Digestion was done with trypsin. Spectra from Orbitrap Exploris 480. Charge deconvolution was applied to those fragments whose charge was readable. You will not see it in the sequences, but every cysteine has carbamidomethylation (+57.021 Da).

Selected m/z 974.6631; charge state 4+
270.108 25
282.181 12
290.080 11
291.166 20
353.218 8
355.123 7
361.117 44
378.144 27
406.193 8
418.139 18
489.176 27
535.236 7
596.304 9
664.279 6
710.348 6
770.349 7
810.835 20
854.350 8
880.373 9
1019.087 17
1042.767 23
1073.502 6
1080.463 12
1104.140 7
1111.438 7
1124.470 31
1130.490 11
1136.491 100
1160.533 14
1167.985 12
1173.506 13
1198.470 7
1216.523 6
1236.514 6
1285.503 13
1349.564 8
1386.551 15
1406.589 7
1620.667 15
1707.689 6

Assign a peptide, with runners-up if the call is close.
ACEQPALAGADNPEHSPPCSVSPHTSSGSSSEEEDSGK
Conf.: very strong

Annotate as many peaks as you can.
| m/z | ion |
|---|---|
| 282.181 | internal PAL |
| 290.080 | internal CE |
| 291.166 | y3 |
| 353.218 | internal PALA |
| 361.117 | b3 |
| 406.193 | y4 |
| 418.139 | internal CEQ |
| 489.176 | b4 |
| 535.236 | y5 |
| 664.279 | y6 |
| 770.349 | b7 |
| 810.835 | y16 2+ |
| 854.350 | y17 2+ |
| 1019.087 | y30 3+ |
| 1042.767 | y31 3+ |
| 1080.463 | y32 3+ |
| 1104.140 | y33 3+ |
| 1111.438 | y11 |
| 1124.470 | y22 2+ |
| 1136.491 | y34 3+ |
| 1167.985 | y23 2+ |
| 1198.470 | y12 |
| 1236.514 | y24 2+ |
| 1285.503 | y13 |
| 1386.551 | y14 |
| 1406.589 | y27 2+ |
| 1620.667 | y16 |
| 1707.689 | y17 |